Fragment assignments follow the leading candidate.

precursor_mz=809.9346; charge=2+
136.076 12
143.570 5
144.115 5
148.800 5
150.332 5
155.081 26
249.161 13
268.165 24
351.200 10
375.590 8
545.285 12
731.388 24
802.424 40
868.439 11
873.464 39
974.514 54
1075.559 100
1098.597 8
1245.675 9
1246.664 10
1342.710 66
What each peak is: 136.076 -> immonium Y; 155.081 -> internal PG; 249.161 -> a2; 268.165 -> internal PGL; 545.285 -> y5; 731.388 -> y7; 802.424 -> y8; 873.464 -> y9; 974.514 -> y10; 1075.559 -> y11; 1245.675 -> y13; 1342.710 -> y14
Proposed peptide: LYPGLTTAASVAAMPR (0.99)
Mods: none
Error: -0.1 ppm
Intensity explained: 86%
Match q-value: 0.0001
Order not fixed by the main ion series: L1-Y2, G4-L5, S10-V11, A12-R16

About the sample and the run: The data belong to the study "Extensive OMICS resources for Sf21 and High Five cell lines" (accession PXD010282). Organisms in this study: Spodoptera frugiperda and Trichoplusia ni. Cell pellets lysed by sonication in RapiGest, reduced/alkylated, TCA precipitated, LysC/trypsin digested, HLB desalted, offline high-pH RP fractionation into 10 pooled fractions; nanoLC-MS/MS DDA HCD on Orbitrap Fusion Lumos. Sample conditions: strain: High Five; material: cells; extract: tryptic peptides, high pH reversed-phase prefractionated; method: MaxQuant Andromeda peak list, HCD FTMS. Proteolysis was carried out with trypsin. Multiply charged fragments may be listed at their singly charged m/z, since the data were charge-deconvoluted.